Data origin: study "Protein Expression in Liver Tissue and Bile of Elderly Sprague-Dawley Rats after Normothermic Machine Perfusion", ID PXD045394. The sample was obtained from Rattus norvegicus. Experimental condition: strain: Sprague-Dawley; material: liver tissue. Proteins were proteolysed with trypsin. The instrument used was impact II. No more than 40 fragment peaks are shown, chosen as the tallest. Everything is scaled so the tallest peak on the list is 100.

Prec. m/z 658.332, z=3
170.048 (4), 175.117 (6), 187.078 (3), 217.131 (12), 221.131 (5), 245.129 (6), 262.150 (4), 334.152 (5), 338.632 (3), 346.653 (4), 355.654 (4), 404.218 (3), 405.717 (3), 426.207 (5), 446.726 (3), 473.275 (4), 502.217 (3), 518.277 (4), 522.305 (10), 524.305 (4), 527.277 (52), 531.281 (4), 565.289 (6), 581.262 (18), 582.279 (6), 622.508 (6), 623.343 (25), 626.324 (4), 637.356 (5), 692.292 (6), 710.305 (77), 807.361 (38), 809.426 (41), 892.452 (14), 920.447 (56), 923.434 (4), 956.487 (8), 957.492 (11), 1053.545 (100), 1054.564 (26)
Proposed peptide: HITNDEPIPFWTFLSR (confidence 0.99)
Modified residues: none
Molecular formula: C93H133N23O25
Matched intensity: 78%
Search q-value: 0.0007
Measured neutral mass: 1971.974 Da
Peptide ends: one end was not made by the enzyme
Peak assignments: 1053.55 y8 | 710.31 b6 | 920.45 b8 | 527.28 y8²⁺ | 809.43 y6 | 807.36 b7 | 623.34 y5 | 581.26 b5 | 892.45 a8 | 522.31 y4 | 956.49 y7 | 692.29 b6-H2O | 175.12 y1 | 334.15 int FW | 355.65 b6²⁺ | 346.65 b6-H2O²⁺ | 262.15 y2 | 518.28 y8-H2O²⁺